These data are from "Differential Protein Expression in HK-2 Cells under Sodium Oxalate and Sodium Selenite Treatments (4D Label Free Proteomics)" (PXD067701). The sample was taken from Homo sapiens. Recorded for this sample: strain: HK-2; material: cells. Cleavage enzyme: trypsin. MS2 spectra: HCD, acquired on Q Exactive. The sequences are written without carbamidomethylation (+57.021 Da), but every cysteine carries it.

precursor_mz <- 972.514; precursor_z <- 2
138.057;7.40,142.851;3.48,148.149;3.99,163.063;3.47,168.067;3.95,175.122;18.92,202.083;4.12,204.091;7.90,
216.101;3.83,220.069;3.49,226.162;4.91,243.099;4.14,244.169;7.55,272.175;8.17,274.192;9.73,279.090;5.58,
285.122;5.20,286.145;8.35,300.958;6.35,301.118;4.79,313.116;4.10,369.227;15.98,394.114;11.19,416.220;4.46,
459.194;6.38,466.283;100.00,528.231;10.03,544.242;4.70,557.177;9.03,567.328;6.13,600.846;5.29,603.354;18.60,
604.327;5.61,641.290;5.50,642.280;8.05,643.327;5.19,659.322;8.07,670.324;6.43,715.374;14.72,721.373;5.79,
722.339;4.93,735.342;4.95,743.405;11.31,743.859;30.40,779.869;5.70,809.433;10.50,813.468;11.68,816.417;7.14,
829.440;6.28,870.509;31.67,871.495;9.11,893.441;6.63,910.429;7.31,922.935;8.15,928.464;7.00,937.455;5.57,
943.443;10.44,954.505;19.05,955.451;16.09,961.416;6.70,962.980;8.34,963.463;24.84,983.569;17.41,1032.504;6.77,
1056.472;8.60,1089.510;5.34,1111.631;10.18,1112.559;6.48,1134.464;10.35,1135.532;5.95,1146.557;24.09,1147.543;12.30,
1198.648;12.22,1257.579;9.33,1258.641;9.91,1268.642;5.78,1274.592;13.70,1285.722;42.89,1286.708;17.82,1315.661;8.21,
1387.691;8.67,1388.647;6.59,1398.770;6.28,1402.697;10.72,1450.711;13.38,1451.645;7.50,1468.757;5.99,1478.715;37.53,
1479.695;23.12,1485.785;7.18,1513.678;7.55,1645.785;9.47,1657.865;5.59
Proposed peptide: ASQGDSISSQLGPIHPPPR, probability 0.99
Formula: C83H134N26O28
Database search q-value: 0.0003
From protein: Far upstream element-binding protein 2 (KHSRP, Q92945)
Taxon: Homo sapiens
Observed mass: 1943.013 Da
Identified fragments: y4 at 466.283, y12 at 1285.722, b15 at 1478.715, y8 at 870.509, y1 at 175.122, y9 at 983.569, y3 at 369.227, y11 at 1198.648, y7 at 813.468, y14²⁺ at 743.405, y10 at 1111.631, y2 at 272.175, b7-NH3 at 642.280, y18-NH3²⁺ at 928.464, b10 at 961.416, y16²⁺ at 829.440, y13 at 1398.770, b16-NH3²⁺ at 779.869, y16 at 1657.865, b7-H2O at 641.290